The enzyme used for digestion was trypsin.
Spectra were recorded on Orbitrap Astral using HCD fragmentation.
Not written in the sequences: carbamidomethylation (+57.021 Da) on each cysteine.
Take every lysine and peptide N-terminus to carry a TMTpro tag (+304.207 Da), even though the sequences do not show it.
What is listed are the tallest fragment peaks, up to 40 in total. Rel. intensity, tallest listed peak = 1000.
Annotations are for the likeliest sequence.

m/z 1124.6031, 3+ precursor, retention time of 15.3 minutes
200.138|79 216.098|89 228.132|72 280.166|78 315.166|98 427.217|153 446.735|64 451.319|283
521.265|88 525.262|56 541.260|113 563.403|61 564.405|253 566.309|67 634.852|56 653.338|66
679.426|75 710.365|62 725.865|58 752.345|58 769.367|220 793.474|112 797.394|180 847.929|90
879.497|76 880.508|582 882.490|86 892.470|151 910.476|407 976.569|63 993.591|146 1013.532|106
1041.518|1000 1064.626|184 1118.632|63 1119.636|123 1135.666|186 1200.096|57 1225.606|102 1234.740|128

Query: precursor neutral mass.
Take the m/z, subtract 1.00728, multiply what remains by 3, and you get 3370.787 Da.

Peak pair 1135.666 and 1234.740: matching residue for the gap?
Gap of 99.074 observed, consistent with residue mass 99.068 for valine (V).

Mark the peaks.
200.14 = internal NL-CO; 216.10 = internal SQ; 228.13 = internal NL; 315.17 = internal SQV; 427.22 = internal PSLE; 451.32 = y1; 541.26 = internal PSLEN; 564.41 = y2; 566.31 = b3; 653.34 = b4; 679.43 = y3; 710.37 = b5; 793.47 = y4; 797.39 = b6; 880.51 = y5; 882.49 = a7; 892.47 = b7-H2O; 910.48 = b7; 976.57 = y6-NH3; 993.59 = y6; 1041.52 = b8; 1064.63 = y7; 1118.63 = y8-NH3; 1135.67 = y8; 1225.61 = b10; 1234.74 = y9

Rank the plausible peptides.
* SSSSGSLMPSLENLDLSQVAAISNDLK - 99%